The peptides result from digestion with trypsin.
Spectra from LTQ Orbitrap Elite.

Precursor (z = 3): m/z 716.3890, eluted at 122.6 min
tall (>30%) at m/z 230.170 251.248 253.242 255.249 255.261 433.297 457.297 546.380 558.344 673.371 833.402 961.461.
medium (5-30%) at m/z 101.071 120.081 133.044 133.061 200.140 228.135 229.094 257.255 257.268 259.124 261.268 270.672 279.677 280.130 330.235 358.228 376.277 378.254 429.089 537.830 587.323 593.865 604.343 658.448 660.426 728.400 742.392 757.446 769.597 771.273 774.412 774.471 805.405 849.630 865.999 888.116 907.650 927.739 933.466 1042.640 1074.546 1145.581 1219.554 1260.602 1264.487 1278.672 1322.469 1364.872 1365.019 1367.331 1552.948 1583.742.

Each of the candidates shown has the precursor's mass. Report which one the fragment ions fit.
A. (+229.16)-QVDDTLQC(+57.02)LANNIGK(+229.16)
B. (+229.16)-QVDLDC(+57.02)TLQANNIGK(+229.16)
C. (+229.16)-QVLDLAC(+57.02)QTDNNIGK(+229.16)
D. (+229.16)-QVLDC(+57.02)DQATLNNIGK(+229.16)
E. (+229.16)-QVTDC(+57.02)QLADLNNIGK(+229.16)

The answer is E. The counts of b and y ions that match are 7 for A, 7 for B, 7 for C, 8 for D and 14 for E.

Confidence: very strong, 99%
Identified fragments:
ion	m/z
Q immonium	101.071
C(cam) immonium	133.044
int LN-CO	200.140
int LN	228.135
int NN	229.094
intact tag	230.170
a1	330.235
b1	358.228
y1	376.277
y2	433.297
b2	457.297
y3	546.380
b3	558.344
y4	660.426
b4	673.371
y5-NH3	757.446
y5	774.471
a5	805.405
b5	833.402
a6	933.466
b6	961.461
b7	1074.546
b8	1145.581
b9	1260.602